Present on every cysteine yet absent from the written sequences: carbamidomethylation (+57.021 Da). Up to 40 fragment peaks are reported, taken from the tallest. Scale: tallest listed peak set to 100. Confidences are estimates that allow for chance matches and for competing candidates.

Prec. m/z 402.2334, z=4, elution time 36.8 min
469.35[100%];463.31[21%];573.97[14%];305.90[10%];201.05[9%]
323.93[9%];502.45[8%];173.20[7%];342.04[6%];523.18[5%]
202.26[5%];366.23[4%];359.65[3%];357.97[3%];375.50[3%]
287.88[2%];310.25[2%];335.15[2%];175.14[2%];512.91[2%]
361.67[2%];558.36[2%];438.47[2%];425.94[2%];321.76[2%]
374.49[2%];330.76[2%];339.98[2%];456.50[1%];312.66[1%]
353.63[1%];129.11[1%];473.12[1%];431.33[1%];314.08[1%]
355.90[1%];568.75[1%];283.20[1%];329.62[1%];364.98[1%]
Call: TVMKTGLDSVKSALR
Probability: 98%
PTMs: none
Precursor mass error: +7.8 ppm
Bond coverage: 5 of 14
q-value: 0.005
From protein: Ryanodine receptor 2 (Ryr2, E9Q401)
Residues: 3043-3057
Measured neutral mass: 1604.904 Da
Fragment ions:
173.20: a_2
201.05: b_2
366.23: b_7^2
463.31: y_13-H2O^3
469.35: y_13^3
502.45: y_14^3
523.18: y_10^2
573.97: y_11^2

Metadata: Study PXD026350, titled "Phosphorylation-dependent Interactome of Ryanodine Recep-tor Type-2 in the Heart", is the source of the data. The sample derives from Mus musculus. The sample: material: heart ventricle lysate. Enzymatic digestion was performed using trypsin. Instrument = LTQ Orbitrap Discovery; fragmentation = CID. Expect fragment mass errors of up to 0.5 m/z.